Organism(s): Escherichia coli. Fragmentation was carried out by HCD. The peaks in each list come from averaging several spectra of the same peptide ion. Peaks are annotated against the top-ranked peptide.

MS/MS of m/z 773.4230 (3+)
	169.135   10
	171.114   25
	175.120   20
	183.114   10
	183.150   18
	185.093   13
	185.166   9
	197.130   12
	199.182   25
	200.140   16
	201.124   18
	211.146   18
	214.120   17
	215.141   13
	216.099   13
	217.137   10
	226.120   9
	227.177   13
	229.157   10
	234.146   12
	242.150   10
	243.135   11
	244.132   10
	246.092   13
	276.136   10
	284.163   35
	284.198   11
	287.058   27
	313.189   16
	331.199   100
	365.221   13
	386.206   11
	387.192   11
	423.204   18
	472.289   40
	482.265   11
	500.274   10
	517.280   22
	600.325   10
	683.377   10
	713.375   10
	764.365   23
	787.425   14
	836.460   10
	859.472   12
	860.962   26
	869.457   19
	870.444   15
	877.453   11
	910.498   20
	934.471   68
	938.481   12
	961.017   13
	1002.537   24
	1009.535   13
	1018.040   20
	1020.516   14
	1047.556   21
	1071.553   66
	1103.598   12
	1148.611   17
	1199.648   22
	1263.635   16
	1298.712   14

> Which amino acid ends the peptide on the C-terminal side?
K, that is, lysine.

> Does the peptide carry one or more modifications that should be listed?
Nope.

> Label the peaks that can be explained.
234.146: y2+, 331.199: y3+, 517.280: y4+, 859.472: y8+, 1071.553: y10+, 1199.648: y11+, 600.325: y11++, 1298.712: y12+, 787.425: y14++, 860.962: y15++, 910.498: y16++, 961.017: y17++, 1018.040: y18++, 171.114: b2+, 284.198: b3+, 313.189: y3-H2O+, 1009.535: y18-NH3++, 482.265: b5-NH3+, 1002.537: b9-H2O+, 183.114: TV-H2O internal, 185.093: PS internal, 201.124: TV internal, 216.099: NT internal, 276.136: FQ internal, 386.206: GINT internal, 423.204: FFQ internal

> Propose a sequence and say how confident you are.
LGINTVFFQVKPDGTALWPSK
Match confidence: 99%

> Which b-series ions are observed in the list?
b2 and b3.

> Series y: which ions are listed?
y2, y3, y4, y8, y10, y11, y12, y14, y15, y16, y17 and y18.

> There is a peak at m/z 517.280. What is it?
Ion: y4+. m/z: 517.280. Corresponds to the last 4 residues (WPSK), charge 1+.

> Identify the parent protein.
Glycosyl hydrolase DigH (digH, P64426), residues 101 to 121.